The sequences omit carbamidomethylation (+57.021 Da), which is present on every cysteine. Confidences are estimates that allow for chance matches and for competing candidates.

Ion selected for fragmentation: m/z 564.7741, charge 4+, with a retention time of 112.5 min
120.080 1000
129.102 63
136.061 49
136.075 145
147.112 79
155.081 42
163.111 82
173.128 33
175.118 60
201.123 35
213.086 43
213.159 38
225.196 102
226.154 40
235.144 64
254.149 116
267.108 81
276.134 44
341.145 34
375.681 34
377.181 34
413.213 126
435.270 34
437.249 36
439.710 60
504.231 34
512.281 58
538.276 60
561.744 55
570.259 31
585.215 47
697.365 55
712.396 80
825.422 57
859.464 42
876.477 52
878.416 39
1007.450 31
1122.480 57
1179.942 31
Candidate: [Delta:H(2)C(2)]-LNFHPDQEDQFFSLVHEK
ID confidence: likely
Precursor neutral mass: 2255.067 Da
Fragment annotation: 120.080 -> Imm-F | 413.213 -> y3+ | 254.149 -> b2+ | 267.108 -> int(HE) | 712.396 -> y6+ | 147.112 -> y1+ | 129.102 -> y1-H2O+ | 439.710 -> b7++ | 538.276 -> b4+ | 512.281 -> y4+ | 1122.480 -> b9+ | 561.744 -> b9++ | 585.215 -> int(PDQED) | 276.134 -> int(QF) | 213.086 -> int(PD) | 859.464 -> y7+ | 226.154 -> a2+ | 878.416 -> b7+ | 213.159 -> int(LV) | 437.249 -> int(SLVH) | 201.123 -> int(SL) | 504.231 -> b8++ | 375.681 -> b6++ | 341.145 -> int(PDQ) | 173.128 -> int(SL-CO) | 1007.450 -> b8+

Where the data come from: The analysed material came from Homo sapiens. The sample: strain: OCI-AML5; material: cells. Cleavage enzyme: trypsin. Instrument: Q Exactive HF, HCD.